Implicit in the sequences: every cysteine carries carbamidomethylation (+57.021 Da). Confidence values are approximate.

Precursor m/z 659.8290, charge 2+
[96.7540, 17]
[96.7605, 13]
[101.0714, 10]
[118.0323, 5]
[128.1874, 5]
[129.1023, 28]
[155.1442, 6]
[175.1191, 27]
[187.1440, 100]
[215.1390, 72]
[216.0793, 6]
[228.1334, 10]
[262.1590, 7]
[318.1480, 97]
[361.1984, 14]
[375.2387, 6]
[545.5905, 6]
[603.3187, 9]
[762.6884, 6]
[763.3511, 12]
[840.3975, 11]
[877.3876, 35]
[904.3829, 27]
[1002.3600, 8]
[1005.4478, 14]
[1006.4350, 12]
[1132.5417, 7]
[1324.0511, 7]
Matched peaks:
mz,ion
175.1191,y1
375.2387,y3
603.3187,y6
763.3511,y7
877.3876,y8
1005.4478,y9
215.1390,b2
187.1440,a2
228.1334,internal VQ
101.0714,immonium Q
Potential peptides: {"TLVQNCGGNSIR": 0.99}
PTMs: only the fixed ones; Calculated mass: 1317.6459 Da; Precursor mass error: -1.9 ppm; Neutral mass: 1317.643 Da

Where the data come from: The sample was sourced from Trichoplax sp. H2. Experimental condition: material: whole animals. Protein cleavage by trypsin. Fragment spectra were generated by HCD and measured on Q Exactive.